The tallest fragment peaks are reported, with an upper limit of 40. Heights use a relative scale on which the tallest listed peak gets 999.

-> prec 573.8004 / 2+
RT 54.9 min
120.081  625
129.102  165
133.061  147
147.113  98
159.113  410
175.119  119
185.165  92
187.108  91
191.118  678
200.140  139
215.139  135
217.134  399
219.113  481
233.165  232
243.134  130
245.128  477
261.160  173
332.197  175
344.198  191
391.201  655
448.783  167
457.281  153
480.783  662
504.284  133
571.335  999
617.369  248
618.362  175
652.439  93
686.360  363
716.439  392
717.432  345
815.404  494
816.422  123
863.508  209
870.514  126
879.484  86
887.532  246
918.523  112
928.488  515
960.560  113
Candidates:
#1 AFLEDPIWR, probability 0.99
Mods: none | Elemental formula: C55H79N13O14 | Theoretical neutral mass: 1145.5869 Da | Mass error: -0.6 ppm | Matched intensity: 39% | Bond coverage: 5 of 8 | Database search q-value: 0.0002 | Neutral mass: 1145.586 Da | Order not shown by the fragments: A1-F2, P6-W8
Ions assigned: 175.12 y1; 571.34 y4; 686.36 y5; 815.40 y6; 928.49 y7; 219.11 b2; 332.20 b3; 191.12 a2; 120.08 imm F
Likely interfering peptide: SVPFVIIPM(ox)K (2+, m/z 573.83): 147.11 y1; 187.11 b2; 391.20 y3; 504.28 y4; 617.37 y5; 716.44 y6; 863.51 y7; 960.56 y8

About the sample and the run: Organism(s): Scophthalmus maximus. Experimental condition: material: liver lipid droplets; time: 48 hours post-injection; treatment: PBS injection (control). Proteins were cut into peptides with trypsin. For these measurements the instrument was Q Exactive HF and fragmentation was done by HCD.